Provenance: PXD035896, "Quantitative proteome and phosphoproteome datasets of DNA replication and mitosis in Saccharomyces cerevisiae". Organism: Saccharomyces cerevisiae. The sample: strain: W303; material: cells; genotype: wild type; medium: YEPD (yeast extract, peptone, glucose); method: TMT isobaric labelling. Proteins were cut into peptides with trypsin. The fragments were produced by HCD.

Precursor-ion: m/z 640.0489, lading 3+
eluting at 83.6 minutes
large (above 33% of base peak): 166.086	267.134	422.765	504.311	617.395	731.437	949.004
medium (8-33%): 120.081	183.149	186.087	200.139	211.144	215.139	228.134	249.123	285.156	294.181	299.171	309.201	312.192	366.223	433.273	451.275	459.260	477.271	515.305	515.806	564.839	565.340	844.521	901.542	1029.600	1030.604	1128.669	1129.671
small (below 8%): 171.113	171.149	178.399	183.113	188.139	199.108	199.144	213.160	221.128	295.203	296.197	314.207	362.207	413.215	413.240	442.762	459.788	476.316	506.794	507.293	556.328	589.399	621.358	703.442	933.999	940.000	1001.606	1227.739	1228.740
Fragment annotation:
| m/z | ion |
|---|---|
| 166.086 | y1 |
| 267.134 | y2 |
| 477.271 | y4 |
| 433.273 | b1 |
| 504.311 | b2 |
| 617.395 | b3 |
| 731.437 | b4 |
| 844.521 | b5 |
| 901.542 | b6 |
| 1029.600 | b7 |
| 1128.669 | b8 |
| 1227.739 | b9 |
| 249.123 | y2-H2O |
| 362.207 | y3-H2O |
| 459.260 | y4-H2O |
| 476.316 | a2 |
| 589.399 | a3 |
| 703.442 | a4 |
| 1001.606 | a7 |
| 171.113 | internal-LG |
| 171.149 | internal-VV-CO |
| 183.149 | internal-PL-CO |
| 186.087 | internal-GQ |
| 199.108 | internal-TP |
| 199.144 | internal-VV |
| 200.139 | internal-IN-CO |
| 211.144 | internal-PL |
| 213.160 | internal-VL |
| 215.139 | internal-LT |
| 228.134 | internal-IN |
| 285.156 | internal-NLG |
| 294.181 | internal-LTP-H2O |
| 296.197 | internal-VLT-H2O |
| 299.171 | internal-AIN |
| 312.192 | internal-LTP |
| 314.207 | internal-VLT |
| 413.215 | internal-NLGQ |
| 413.240 | internal-TPLT |
| 120.081 | Imm-F |
| 1030.604 | b7+i |
| 1129.671 | b8+i |
Peptide call: [TMTpro]-QAINLGQVVLTPLTF [near certain]
Calculated mass: 1917.1260 Da
Backbone bonds with an ion: 12 of 14
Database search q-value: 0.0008
Neutral mass: 1917.125 Da
Cleavage: one end was not made by the enzyme